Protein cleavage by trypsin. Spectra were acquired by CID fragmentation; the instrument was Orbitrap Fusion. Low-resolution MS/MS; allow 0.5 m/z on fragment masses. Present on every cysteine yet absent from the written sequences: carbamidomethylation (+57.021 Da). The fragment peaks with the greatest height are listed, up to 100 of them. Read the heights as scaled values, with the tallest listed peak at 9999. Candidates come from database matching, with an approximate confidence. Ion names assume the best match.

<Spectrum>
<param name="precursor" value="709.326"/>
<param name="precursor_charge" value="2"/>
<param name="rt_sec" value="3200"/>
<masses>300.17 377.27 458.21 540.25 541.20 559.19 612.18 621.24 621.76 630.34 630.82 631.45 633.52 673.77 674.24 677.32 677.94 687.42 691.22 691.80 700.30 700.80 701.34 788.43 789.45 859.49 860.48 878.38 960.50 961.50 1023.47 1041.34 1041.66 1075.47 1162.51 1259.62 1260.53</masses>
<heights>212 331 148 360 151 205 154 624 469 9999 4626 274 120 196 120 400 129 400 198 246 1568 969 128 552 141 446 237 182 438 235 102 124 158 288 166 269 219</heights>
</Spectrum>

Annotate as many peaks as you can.
- y3 +TEK, 377.27
- y4 +Y, 540.25
- y5 +F, 687.42
- y6 +T, 788.43
- y7 +A, 859.49
- y8 +T, 960.50
- y9 +D, 1075.47
- y11 +PS, 1259.62
- b5, 458.21
- b6 +T, 559.19
- b7 +A, 630.34
- b9 +TF, 878.38
- b10-H2O, 1023.47
- p-H2O^2, 700.30
- y6+i, 789.45
- y8+i, 961.50
- y11+i, 1260.53

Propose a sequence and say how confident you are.
* ASPSDTATFYTEK: 0.99

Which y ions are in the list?
y3, y4, y5, y6, y7, y8, y9 and y11.

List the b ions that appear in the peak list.
b5, b6, b7 and b9.

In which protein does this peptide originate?
EF-hand domain-containing protein (AB1Y20_013672, A0AB34IHZ3), residues 26 to 38.